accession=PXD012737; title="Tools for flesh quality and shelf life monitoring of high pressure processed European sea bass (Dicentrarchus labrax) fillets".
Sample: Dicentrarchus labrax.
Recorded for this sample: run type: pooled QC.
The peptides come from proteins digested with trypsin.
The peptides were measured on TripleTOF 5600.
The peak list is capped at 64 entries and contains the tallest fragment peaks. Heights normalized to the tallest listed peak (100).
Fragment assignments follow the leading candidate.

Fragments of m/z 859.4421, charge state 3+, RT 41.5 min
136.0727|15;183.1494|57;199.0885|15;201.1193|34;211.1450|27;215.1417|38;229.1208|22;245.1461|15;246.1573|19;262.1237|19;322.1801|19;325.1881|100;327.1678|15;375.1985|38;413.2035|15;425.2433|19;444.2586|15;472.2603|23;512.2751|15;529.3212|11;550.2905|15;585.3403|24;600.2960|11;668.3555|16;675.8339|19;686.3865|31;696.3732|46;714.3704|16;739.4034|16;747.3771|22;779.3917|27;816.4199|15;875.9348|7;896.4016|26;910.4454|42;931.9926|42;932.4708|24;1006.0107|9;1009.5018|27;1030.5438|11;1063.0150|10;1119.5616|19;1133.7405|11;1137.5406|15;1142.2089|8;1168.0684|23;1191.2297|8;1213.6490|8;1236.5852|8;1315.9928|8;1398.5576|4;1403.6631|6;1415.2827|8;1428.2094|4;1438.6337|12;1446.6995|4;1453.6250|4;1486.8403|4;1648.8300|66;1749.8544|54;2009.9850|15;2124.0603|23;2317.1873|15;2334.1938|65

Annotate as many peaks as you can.
mz,ion
246.1573,y2
375.1985,y3
747.3771,y6
1009.5018,y8
1137.5406,y9
1648.8300,y14
1749.8544,y15
931.9926,y16^2
2009.9850,y17
2124.0603,y18
2334.1938,y20
714.3704,b6
1119.5616,y9-18
2317.1873,y20-17
322.1801,b3-18
550.2905,b5-17
696.3732,b6-18
215.1417,a2
686.3865,a6
183.1494,int(LP-28)
211.1450,int(LP)
325.1881,int(PLN)
413.2035,int(PLSD)
512.2751,int(PLSDV)
585.3403,int(PLNFL)

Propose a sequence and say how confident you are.
ELPLNFLTPLSDVQVYEKDEAR
Confidence: confident

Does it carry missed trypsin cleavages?
Yes, 1: after K18.